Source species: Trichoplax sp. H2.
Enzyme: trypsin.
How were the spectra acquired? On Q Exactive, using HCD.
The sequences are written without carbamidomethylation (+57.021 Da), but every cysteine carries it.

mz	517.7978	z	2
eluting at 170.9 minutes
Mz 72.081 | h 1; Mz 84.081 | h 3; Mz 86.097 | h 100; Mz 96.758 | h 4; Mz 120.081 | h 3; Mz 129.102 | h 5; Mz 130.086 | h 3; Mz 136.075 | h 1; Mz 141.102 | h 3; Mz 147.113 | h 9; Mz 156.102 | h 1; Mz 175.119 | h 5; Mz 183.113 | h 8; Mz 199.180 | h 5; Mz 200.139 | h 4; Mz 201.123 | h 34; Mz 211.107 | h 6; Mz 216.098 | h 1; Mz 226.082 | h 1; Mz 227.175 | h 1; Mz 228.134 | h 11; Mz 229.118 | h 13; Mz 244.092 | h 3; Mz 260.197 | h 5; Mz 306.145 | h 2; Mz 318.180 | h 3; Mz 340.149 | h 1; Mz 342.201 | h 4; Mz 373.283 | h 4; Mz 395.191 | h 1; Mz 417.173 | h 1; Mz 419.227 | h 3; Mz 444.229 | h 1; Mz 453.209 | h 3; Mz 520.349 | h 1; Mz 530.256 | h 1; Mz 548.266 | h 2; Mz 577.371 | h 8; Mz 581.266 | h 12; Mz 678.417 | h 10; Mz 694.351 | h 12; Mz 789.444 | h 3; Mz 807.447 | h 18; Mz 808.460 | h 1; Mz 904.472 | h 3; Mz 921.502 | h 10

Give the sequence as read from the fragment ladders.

Precursor at m/z 517.7978 and 2+, hence neutral mass 1033.581 Da.

In the y series, reading runs from the C-terminus and begins at water plus a proton (19.018):
y1 147.113: +128.095 = K
y2 260.197: +113.084 = L/I
y3 373.283: +113.086 = L/I
y4 520.349: +147.066 = F
y5 577.371: +57.022 = G
y6 678.417: +101.046 = T
y8 921.502: +243.085 = a gap that could be D + Q, or E + N, or G + W
Going from the last y ion to the whole peptide (MH+): 113.09 = L/I

Partial sequence: L(243.085 Da)TGFLLK. Mass does not tell L from I, so L stands for either.

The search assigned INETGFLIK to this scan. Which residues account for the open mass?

243.085 Da is NE, whose residues add up to 243.086.
Whole peptide: calculated 1033.581 Da, measured 1033.581.

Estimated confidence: 99%
Fragment ions: 147.113 y1 | 260.197 y2 | 373.283 y3 | 520.349 y4 | 577.371 y5 | 678.417 y6 | 921.502 y8 | 228.134 b2 | 129.102 y1-H2O | 130.086 y1-NH3 | 789.444 y7-H2O | 904.472 y8-NH3 | 211.107 b2-NH3 | 340.149 b3-NH3 | 200.139 a2 | 199.180 int. LI-CO | 216.098 int. NE-CO | 226.082 int. NE-H2O | 227.175 int. LI | 244.092 int. NE | 306.145 int. TGF | 318.180 int. GFL | 419.227 int. TGFL | 84.081 immonium K-NH3 | 86.097 immonium L/I | 120.081 immonium F
Probably co-isolated: DILIQYDR, 2+, precursor 518.28. Ions: 175.119 y1 | 229.118 b2 | 342.201 b3 | 453.209 y3 | 581.266 y4 | 694.351 y5